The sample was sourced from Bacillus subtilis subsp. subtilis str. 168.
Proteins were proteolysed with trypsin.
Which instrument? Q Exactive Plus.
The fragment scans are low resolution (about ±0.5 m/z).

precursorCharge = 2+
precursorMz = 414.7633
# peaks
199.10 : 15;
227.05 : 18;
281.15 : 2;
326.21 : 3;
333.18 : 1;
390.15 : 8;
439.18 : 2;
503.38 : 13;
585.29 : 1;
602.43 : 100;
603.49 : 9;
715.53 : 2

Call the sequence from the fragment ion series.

Neutral mass 827.512 Da (precursor m/z 414.7633, 2+).

The y series goes from the C-terminus, and its starting value is water plus a proton (19.018):
y(n) 333.18: +314.16 = perhaps K/Q + W (order unknown)
y(n) 390.15: +56.97 = G
y(n) 503.38: +113.23 = L/I
y(n) 602.43: +99.05 = V
y(n) 715.53: +113.10 = L/I
The gap from the last y ion to the whole peptide (MH+) is 112.99, which corresponds to L/I

Here is the b series, read from the N-terminus and starting from a proton (1.007):
b2 227.05: +226.04 = perhaps E + P, or L/I + L/I (order unknown)
b3 326.21: +99.16 = V

Combined: LLVLG<gap 314.16>. These steps give only the mass of each gap. Leu and Ile weigh the same, so both are written L.

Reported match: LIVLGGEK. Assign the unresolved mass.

GEK weighs 314.159, for the gap of 314.16.
Calculated mass 827.512 Da; observed 827.512 Da.

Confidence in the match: very high, 99%
Identified fragments: 199.10 is a2+; 227.05 is b2+; 326.21 is b3+; 333.18 is y3+; 390.15 is y4+; 503.38 is y5+; 585.29 is y6-NH3+; 602.43 is y6+; 603.49 is y6+ isotope; 715.53 is y7+